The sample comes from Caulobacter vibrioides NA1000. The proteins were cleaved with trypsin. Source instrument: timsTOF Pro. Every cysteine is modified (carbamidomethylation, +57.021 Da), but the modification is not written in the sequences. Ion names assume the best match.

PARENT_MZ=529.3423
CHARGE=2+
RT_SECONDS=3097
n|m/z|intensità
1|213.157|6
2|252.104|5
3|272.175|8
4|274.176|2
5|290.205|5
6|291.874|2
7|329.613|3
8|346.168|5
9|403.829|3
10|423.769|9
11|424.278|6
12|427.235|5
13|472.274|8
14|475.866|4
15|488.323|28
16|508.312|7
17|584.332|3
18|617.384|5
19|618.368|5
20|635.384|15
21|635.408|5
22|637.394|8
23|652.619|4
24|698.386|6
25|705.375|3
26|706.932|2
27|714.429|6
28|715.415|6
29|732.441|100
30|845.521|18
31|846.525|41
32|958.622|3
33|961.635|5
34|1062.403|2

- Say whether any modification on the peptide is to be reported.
  No modifications to list.

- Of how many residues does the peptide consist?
  9 residues long.

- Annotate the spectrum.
  488.323 y4, 635.384 y5 +F, 732.441 y6 +P, 845.521 y7 +L, 958.622 y8 +I, 213.157 b2 +VI, 617.384 y5-H2O, 618.368 y5-NH3, 714.429 y6-H2O, 715.415 y6-NH3

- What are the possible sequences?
  #1 VILPFTVLR	0.99

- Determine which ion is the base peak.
  The ion y6 accounts for m/z 732.441: the last 6 residues (PFTVLR), charge 1+.

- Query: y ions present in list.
  y4, y5, y6, y7 and y8.

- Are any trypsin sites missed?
  There are none.

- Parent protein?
  site-specific DNA-methyltransferase (adenine-specific) (CCNA_00656, A0A0H3C6A9), residues 29 to 37.